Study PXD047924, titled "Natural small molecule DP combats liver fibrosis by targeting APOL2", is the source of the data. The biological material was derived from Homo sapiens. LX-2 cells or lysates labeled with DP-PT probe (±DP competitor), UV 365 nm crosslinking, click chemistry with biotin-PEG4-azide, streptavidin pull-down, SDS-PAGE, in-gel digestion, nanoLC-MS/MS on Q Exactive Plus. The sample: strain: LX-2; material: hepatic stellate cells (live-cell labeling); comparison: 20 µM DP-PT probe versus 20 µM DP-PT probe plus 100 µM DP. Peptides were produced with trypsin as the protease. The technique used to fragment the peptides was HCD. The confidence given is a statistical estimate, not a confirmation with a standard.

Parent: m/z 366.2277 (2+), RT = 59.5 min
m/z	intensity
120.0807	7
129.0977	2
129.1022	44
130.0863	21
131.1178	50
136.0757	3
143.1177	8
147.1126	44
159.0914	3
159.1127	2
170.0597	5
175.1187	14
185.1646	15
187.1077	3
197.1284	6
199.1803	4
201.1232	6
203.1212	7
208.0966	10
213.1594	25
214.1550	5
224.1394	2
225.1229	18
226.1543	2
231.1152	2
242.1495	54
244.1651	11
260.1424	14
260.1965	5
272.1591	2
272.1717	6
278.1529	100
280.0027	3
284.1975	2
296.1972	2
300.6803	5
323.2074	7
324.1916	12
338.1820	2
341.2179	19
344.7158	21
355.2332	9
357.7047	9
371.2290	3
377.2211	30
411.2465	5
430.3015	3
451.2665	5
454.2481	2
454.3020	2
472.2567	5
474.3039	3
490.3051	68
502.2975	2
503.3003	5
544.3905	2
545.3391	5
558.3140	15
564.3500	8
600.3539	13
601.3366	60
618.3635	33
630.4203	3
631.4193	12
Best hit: unknown